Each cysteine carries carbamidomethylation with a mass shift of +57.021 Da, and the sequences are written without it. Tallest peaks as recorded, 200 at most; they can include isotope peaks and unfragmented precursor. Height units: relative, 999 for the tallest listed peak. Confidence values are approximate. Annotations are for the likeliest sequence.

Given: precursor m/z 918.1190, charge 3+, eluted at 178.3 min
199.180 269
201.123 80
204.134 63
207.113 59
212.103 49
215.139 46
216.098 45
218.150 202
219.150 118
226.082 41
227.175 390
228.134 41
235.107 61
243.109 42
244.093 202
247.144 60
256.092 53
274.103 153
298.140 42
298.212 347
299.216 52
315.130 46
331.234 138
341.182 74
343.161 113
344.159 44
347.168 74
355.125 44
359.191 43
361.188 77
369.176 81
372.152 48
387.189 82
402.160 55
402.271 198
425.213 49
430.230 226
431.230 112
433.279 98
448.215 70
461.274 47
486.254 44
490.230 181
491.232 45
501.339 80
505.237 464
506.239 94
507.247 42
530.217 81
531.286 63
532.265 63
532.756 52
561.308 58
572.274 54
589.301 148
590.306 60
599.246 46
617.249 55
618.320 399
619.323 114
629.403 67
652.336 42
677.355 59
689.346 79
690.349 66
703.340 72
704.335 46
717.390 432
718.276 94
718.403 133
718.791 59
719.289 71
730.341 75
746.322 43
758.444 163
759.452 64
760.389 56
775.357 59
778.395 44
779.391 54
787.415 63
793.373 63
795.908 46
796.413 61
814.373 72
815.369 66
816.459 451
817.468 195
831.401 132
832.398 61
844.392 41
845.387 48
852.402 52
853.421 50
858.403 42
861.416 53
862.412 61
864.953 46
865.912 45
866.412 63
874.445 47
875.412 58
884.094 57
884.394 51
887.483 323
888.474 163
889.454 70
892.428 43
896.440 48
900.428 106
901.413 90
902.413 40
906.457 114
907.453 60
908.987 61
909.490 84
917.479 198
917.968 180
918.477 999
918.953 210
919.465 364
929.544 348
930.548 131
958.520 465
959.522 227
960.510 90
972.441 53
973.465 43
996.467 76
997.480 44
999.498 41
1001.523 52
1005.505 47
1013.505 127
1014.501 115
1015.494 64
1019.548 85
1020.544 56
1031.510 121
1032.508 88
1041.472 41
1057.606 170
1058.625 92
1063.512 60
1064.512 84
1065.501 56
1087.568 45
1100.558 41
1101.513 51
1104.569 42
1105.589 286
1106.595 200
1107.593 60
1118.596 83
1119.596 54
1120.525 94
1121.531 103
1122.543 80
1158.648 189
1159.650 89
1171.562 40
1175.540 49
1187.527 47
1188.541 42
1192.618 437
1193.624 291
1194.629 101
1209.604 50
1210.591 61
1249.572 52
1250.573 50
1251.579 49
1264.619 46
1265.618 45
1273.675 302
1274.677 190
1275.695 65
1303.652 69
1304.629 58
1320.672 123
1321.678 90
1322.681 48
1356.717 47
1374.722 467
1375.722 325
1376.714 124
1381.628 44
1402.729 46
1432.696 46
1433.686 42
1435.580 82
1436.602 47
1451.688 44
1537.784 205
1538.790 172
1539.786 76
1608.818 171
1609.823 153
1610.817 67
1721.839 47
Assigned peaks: 958.520: y9+, 1192.618: y11+, 887.483: y8+, 1193.624: y11+ iso1, 1105.589: y10+, 959.522: y9+ iso1, 218.150: y2+, 1106.595: y10+ iso1, 402.271: y4+, 490.230: b4+, 758.444: y7+, 274.103: internal-SAD, 589.301: b5+, 331.234: y3+, 831.401: b7+, 1013.505: b9-H2O+, 1320.672: y12+, 1031.510: b9+, 219.150: a2+, 1014.501: b9-H2O+ iso1, 343.161: internal-VNE, 900.428: b8-H2O+, 1194.629: y11+ iso2, 1321.678: y12+ iso1, 901.413: b8-NH3+, 1032.508: b9+ iso1, 387.189: internal-ISAD, 201.123: y2-NH3+, 501.339: y5+, 361.188: b3+, 814.373: b7-NH3+, 703.340: b6+, 1303.652: y12-NH3+, 629.403: y6+, 759.452: y7+ iso1, 832.398: b7+ iso1, 590.306: b5+ iso1, 1107.593: y10+ iso2, 247.144: b2+, 402.160: internal-SADQ, 572.274: b5-NH3+, 861.416: y16++, 256.092: internal-SAD-H2O, 1101.513: b10-NH3+, 1322.681: y12+ iso2, 372.152: internal-DQQ, 1721.839: y16+, 315.130: internal-ADQ, 491.232: b4+ iso1, 1087.568: y10-H2O+, 344.159: b3-NH3+, 359.191: internal-SISA, 652.336: y12-NH3++, 1171.562: b11-H2O+, 902.413: b8-NH3+ iso1
Top hit: FVNEVNQSISADQQSFAEEQVALAK
Estimated confidence: 99%
PTMs: none
Molecular formula: C119H186N32O43
Explained intensity: 29%
Backbone bonds with an ion: 18 of 24
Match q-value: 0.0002
Precursor neutral mass: 2751.335 Da

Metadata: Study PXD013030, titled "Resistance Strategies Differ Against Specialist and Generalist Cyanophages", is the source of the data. Conditions of this sample: organism: Synechococcus; treatment: uninfected. The digesting enzyme was trypsin. Tandem mass spectra were obtained on Q Exactive by means of HCD fragmentation.